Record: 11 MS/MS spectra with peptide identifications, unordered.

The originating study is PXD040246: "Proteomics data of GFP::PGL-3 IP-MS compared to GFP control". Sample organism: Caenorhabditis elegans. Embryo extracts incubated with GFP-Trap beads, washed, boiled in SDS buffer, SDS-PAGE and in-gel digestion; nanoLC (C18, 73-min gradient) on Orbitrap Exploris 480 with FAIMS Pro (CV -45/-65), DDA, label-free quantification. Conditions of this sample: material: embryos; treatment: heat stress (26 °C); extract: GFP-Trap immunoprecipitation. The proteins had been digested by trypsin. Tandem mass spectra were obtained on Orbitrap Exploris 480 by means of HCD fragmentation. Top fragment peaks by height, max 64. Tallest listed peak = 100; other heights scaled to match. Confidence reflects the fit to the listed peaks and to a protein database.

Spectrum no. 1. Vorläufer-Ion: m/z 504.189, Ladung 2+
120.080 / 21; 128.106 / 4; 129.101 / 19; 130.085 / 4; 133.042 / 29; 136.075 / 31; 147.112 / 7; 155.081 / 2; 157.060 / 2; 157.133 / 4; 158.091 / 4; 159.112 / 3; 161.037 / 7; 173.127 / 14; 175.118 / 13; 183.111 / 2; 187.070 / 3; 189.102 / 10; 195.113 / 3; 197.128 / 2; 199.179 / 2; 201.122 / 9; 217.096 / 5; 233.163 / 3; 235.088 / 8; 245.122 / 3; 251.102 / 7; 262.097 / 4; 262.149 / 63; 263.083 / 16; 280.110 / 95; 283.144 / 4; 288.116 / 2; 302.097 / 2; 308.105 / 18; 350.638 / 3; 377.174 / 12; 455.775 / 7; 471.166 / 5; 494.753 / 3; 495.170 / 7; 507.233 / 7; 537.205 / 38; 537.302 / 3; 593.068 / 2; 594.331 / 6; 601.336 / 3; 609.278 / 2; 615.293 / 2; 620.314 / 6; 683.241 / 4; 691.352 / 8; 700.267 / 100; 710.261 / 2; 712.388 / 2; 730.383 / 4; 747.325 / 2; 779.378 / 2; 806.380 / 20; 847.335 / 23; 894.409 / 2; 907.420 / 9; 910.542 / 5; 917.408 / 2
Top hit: C(+57.02)FYC(+57.02)DSR
Certainty: 99%
Labelled peaks:
120.080 → Imm-F
133.042 → a1
136.075 → Imm-Y
158.091 → y1-NH3
175.118 → y1
245.122 → y2-NH3
262.149 → y2
280.110 → a2
308.105 → b2
350.638 → y5²⁺
377.174 → y3
471.166 → b3
537.205 → y4
683.241 → y5-NH3
700.267 → y5
847.335 → y6

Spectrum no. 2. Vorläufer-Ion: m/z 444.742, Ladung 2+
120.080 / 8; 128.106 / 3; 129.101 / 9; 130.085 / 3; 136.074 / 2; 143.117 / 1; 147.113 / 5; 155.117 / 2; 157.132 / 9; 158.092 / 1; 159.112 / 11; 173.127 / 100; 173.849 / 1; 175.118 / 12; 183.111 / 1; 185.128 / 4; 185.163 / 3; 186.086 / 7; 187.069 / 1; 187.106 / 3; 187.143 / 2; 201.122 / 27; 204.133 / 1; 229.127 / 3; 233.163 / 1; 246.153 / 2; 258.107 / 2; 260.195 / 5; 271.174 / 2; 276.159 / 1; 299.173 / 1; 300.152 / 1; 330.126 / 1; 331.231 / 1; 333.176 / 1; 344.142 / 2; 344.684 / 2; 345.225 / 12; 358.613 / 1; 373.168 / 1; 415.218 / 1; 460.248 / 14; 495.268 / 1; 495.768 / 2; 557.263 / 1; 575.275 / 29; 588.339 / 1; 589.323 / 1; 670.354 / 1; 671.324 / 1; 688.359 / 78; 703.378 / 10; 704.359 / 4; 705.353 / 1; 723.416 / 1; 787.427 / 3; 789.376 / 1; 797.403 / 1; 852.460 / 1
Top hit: TVIDDVAR
Certainty: 99%
Labelled peaks:
158.092 → y1-NH3
173.127 → a2
175.118 → y1
183.111 → b2-H2O
201.122 → b2
229.127 → y2-NH3
246.153 → y2
330.126 → internal DDV
344.142 → internal IDD
344.684 → y6²⁺
345.225 → y3
460.248 → y4
557.263 → y5-H2O
575.275 → y5
670.354 → y6-H2O
688.359 → y6
787.427 → y7

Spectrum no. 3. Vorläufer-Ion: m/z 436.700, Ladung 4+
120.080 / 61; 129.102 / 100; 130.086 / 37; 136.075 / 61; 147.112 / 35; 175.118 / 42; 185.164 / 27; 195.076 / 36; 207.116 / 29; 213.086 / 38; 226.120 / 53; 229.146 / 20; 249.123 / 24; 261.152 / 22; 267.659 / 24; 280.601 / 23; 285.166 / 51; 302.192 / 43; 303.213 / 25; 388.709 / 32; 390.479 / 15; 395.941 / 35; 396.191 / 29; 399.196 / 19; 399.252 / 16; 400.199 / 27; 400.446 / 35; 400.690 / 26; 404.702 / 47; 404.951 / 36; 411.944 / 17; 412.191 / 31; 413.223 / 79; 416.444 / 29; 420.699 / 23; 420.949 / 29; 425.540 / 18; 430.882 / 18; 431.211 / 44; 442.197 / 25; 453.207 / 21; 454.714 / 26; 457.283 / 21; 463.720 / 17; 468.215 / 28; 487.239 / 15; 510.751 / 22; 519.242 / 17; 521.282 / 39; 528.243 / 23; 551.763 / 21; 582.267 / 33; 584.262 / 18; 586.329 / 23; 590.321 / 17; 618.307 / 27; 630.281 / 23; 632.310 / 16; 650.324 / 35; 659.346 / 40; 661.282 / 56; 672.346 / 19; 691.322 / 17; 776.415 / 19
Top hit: RQQM(+15.99)EEEFEAM(+15.99)KR
Certainty: 99%
Labelled peaks:
120.080 → Imm-F
175.118 → y1
207.116 → b3²⁺
285.166 → b2
303.213 → y2
396.191 → b3-NH3
399.196 → y6²⁺
413.223 → b3
420.699 → p-CH4SO⁴⁺
420.949 → p-CH4SO⁴⁺ isotope
454.714 → y7-H2O²⁺
457.283 → y4-CH4SO
463.720 → y7²⁺
519.242 → y8-H2O²⁺
521.282 → y4
528.243 → y8²⁺
586.329 → y5-CH4SO
632.310 → y5-H2O
650.324 → y5

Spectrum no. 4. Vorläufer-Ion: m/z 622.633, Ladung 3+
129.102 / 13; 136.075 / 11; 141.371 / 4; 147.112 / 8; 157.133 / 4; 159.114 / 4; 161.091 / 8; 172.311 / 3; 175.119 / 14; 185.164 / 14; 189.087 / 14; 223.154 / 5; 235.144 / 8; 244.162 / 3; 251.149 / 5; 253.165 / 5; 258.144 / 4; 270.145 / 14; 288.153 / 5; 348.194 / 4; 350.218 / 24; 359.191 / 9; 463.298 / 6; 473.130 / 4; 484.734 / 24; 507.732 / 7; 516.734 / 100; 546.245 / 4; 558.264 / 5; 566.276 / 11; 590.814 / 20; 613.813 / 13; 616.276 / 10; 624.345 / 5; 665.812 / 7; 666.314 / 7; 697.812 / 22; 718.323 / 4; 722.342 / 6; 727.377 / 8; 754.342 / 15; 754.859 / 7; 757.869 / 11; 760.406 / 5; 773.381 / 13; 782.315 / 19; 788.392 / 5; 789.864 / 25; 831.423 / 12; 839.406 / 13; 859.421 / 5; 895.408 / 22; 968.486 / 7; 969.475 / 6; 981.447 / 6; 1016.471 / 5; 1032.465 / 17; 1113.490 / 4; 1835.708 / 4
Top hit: TSVAIYAEQDKNSM(+15.99)HR
Certainty: 99%
Labelled peaks:
136.075 → Imm-Y
161.091 → a2
175.119 → y1
189.087 → b2
258.144 → internal SVA
270.145 → b3-H2O
288.153 → b3
348.194 → internal AIY
359.191 → b4
507.732 → y8-NH3²⁺
546.245 → y4
616.276 → y10²⁺
665.812 → y11-CH4SO²⁺
666.314 → y11-CH4SO²⁺ isotope
697.812 → y11²⁺
754.342 → y12²⁺
757.869 → y13-CH4SO²⁺
788.392 → y6
789.864 → y13²⁺
839.406 → y14²⁺

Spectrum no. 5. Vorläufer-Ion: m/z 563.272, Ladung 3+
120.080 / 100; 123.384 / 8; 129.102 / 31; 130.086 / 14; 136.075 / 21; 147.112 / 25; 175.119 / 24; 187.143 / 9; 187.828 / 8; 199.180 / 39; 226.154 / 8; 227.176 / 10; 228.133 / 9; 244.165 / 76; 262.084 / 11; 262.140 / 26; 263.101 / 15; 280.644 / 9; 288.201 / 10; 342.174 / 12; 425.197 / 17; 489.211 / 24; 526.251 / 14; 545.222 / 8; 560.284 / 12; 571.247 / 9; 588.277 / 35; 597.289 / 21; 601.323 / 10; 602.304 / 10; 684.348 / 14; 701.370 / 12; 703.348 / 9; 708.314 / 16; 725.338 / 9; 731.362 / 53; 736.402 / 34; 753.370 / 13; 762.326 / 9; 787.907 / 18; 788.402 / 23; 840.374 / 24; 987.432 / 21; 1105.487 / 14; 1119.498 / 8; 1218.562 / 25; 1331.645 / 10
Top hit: LNNM(+15.99)VLFDQATYDK
Certainty: 99%
Labelled peaks:
120.080 → Imm-F
129.102 → y1-H2O
130.086 → y1-NH3
136.075 → Imm-Y
147.112 → y1
228.133 → b2
262.084 → internal NM(+15.99)
262.140 → y2
263.101 → internal FD
342.174 → b3
425.197 → y3
489.211 → b4
526.251 → y4
560.284 → a5
571.247 → b5-NH3
588.277 → b5
597.289 → y5
684.348 → b6-NH3
701.370 → b6
708.314 → y6-NH3
725.338 → y6
840.374 → y7
987.432 → y8

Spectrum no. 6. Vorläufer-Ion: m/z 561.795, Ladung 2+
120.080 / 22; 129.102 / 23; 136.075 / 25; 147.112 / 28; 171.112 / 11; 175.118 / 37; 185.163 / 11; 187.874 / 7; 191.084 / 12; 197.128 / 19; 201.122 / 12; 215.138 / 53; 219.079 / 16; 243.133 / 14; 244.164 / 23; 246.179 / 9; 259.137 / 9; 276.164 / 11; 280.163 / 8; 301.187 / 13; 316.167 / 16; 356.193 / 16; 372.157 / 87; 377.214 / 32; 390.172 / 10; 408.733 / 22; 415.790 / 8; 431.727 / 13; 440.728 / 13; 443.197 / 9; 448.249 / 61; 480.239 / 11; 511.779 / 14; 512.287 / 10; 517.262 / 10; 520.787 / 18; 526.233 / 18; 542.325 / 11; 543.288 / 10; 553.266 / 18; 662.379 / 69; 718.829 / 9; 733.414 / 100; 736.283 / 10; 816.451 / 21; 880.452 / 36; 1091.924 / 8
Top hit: ELM(+15.99)ATLATTR
Certainty: 99%
Labelled peaks:
175.118 → y1
191.084 → internal M(+15.99)A-CO
215.138 → a2
219.079 → internal M(+15.99)A
243.133 → b2
259.137 → y2-NH3
276.164 → y2
372.157 → b3-H2O
377.214 → y3
390.172 → b3
431.727 → y8-H2O²⁺
440.728 → y8²⁺
443.197 → b4-H2O
448.249 → y4
662.379 → y6
733.414 → y7
816.451 → y8-CH4SO
880.452 → y8

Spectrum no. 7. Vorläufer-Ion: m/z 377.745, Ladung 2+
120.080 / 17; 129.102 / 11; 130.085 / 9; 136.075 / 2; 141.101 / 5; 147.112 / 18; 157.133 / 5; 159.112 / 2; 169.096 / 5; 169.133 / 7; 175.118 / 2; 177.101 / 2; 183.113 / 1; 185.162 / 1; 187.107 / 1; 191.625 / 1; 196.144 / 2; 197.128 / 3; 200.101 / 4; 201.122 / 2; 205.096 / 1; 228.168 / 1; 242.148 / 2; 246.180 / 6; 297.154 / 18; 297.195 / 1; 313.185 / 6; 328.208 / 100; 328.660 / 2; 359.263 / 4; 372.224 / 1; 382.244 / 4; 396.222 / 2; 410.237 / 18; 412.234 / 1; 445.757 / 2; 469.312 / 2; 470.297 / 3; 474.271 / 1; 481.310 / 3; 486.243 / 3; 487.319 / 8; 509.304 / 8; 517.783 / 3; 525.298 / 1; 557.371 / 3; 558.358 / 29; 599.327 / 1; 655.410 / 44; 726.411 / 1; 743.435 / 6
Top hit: VPAQIVK
Certainty: 99%
Labelled peaks:
129.102 → y1-H2O
130.085 → y1-NH3
141.101 → internal PA-CO
147.112 → y1
169.096 → internal PA
169.133 → a2
197.128 → b2
200.101 → internal AQ
228.168 → y2-H2O
242.148 → internal QI
246.180 → y2
297.154 → internal PAQ
313.185 → internal AQI
328.208 → y6²⁺
359.263 → y3
396.222 → b4
410.237 → internal PAQI
469.312 → y4-H2O
470.297 → y4-NH3
481.310 → a5
487.319 → y4
509.304 → b5
558.358 → y5
655.410 → y6

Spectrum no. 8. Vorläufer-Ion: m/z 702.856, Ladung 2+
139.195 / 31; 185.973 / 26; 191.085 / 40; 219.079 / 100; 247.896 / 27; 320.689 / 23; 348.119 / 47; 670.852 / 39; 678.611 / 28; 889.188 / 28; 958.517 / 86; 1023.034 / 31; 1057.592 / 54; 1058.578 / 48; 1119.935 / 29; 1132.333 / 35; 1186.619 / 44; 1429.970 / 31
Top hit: M(+15.99)AEVDEILEAIR
Certainty: 90%
Labelled peaks:
191.085 → a2
219.079 → b2
348.119 → b3
670.852 → p-CH4SO²⁺
958.517 → y8
1057.592 → y9
1186.619 → y10

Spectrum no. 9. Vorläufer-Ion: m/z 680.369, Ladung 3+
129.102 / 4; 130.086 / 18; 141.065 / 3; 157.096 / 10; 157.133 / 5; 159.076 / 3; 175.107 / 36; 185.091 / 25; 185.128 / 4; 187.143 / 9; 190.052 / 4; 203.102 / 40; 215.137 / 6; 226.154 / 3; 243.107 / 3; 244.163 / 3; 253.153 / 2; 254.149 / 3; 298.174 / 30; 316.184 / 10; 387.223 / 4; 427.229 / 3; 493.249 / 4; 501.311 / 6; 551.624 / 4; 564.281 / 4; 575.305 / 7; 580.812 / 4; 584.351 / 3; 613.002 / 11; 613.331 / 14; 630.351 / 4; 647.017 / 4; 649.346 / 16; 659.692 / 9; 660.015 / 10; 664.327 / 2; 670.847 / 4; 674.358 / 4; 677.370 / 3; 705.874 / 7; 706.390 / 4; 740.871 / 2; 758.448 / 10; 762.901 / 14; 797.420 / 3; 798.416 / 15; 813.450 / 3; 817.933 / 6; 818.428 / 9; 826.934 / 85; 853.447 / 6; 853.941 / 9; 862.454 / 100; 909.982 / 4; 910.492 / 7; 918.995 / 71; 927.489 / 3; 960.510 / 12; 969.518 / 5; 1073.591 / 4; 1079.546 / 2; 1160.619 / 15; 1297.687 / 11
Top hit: TTLAGANIHSISDKETRPK
Certainty: 99%
Labelled peaks:
129.102 → y1-H2O
130.086 → y1-NH3
157.133 → internal LA-CO
175.107 → a2
185.091 → b2-H2O
185.128 → internal LA
187.143 → internal TL-CO
203.102 → b2
215.137 → internal TL
226.154 → y2-H2O
243.107 → internal GAN
244.163 → y2
298.174 → b3-H2O
316.184 → b3
387.223 → b4
501.311 → y4
575.305 → b12-NH3²⁺
580.812 → y10²⁺
613.002 → y17³⁺
613.331 → y5-NH3
630.351 → y5
649.346 → y11²⁺
674.358 → p-H2O³⁺
705.874 → y12²⁺
758.448 → y6
762.901 → y13²⁺
798.416 → y14²⁺
817.933 → y15-H2O²⁺
818.428 → y15-NH3²⁺
826.934 → y15²⁺
853.447 → y16-H2O²⁺
853.941 → y16-NH3²⁺
862.454 → y16²⁺
909.982 → y17-H2O²⁺
910.492 → y17-NH3²⁺
918.995 → y17²⁺
960.510 → y8
969.518 → y18²⁺
1073.591 → y9
1160.619 → y10
1297.687 → y11

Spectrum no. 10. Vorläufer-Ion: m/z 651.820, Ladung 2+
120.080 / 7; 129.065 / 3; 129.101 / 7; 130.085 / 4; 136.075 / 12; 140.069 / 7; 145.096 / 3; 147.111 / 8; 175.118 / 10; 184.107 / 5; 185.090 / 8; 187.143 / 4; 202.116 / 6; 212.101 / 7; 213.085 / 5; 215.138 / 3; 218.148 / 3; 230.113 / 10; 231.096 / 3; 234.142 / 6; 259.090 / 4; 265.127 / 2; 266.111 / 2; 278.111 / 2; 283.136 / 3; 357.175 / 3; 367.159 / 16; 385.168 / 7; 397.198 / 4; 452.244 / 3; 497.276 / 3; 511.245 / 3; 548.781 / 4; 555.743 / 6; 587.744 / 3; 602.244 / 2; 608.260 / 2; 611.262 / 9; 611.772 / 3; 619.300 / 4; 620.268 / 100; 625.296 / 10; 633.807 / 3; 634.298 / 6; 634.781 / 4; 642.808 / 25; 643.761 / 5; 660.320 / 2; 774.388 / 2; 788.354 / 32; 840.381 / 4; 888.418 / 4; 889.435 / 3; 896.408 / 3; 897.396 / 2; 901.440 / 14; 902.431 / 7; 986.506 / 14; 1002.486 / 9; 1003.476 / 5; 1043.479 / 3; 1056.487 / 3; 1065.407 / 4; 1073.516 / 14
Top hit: QTATLYNNYSK
Certainty: 99%
Labelled peaks:
129.101 → y1-H2O
130.085 → y1-NH3
136.075 → Imm-Y
147.111 → y1
202.116 → a2
212.101 → b2-H2O
213.085 → b2-NH3
230.113 → b2
234.142 → y2
283.136 → b3-H2O
385.168 → b4-NH3
497.276 → b5-H2O
511.245 → y4
608.260 → y5-NH3
625.296 → y5
642.808 → p-H2O²⁺
774.388 → b7-H2O
788.354 → y6
888.418 → b8-H2O
901.440 → y7
1002.486 → y8
1056.487 → y9-NH3
1073.516 → y9

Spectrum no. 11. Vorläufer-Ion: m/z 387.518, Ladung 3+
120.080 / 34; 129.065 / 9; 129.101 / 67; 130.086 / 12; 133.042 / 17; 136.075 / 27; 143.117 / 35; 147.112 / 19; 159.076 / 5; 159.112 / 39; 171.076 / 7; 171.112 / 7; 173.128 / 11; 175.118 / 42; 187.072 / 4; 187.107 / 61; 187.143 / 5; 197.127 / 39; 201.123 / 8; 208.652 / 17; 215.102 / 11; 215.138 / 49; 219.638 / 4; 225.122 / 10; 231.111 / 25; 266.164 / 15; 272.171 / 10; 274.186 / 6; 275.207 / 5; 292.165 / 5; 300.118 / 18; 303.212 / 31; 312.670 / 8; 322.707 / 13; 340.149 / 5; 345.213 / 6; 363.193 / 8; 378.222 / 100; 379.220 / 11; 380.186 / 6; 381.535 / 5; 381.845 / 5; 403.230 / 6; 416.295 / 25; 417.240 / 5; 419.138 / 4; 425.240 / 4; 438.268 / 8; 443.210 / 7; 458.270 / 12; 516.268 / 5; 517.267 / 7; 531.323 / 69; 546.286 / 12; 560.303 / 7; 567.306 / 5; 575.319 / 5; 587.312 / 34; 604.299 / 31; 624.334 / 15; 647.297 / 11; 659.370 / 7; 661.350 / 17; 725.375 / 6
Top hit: QFC(+57.02)TGEYKK
Certainty: 90%
Labelled peaks:
120.080 → Imm-F
129.101 → y1-H2O
130.086 → y1-NH3
133.042 → Imm-C(cam)
136.075 → Imm-Y
147.112 → y1
219.638 → y3²⁺
275.207 → y2
312.670 → y5²⁺
363.193 → y6²⁺
381.845 → p-NH3³⁺
419.138 → b3-NH3
438.268 → y3
443.210 → y7²⁺
567.306 → y4
624.334 → y5
725.375 → y6